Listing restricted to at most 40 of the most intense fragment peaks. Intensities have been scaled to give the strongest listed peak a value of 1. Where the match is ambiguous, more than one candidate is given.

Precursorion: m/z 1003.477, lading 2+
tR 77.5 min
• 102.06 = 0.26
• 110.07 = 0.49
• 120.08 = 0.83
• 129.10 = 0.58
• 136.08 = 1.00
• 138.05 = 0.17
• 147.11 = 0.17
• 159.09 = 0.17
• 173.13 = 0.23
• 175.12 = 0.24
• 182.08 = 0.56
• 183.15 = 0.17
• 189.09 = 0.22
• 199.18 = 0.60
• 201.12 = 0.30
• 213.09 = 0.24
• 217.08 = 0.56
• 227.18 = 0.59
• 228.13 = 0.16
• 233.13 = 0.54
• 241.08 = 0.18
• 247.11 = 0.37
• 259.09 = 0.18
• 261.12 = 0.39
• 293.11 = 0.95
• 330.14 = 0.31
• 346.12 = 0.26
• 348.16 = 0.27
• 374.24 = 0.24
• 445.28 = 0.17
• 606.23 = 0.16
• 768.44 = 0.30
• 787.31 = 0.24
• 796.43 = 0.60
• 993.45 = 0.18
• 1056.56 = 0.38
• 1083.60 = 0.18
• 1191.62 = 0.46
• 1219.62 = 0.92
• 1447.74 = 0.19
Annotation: y1 (182.08), y6 (787.31), b2 (227.18), b3 (374.24), b4 (445.28), b7 (796.43), b9 (1056.56), b10 (1219.62), y2-H2O (293.11), a2 (199.18), a7 (768.44), a10 (1191.62), internal SE-CO (189.09), internal SE (217.08), internal PY-CO (233.13), internal EE-H2O (241.08), internal EE (259.09), internal PY (261.12), internal PYS-H2O (330.14), internal SEE (346.12), internal PYS (348.16), imm E (102.06), imm H (110.07), imm F (120.08), imm Y (136.08)
First choice: LLFAVDHPYYPYSEEY (85%)
Elemental formula: C98H128N18O28 | Calculated mass: 2004.9145 Da | Share of listed intensity explained: 77% | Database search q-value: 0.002 | Order not fixed by the main ion series: V5-H7, P8-Y9, P11-E15

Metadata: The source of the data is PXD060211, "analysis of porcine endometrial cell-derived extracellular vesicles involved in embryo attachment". The sample material stems from Sus scrofa domesticus. Protein digestion was performed with trypsin. Data were collected on Q Exactive.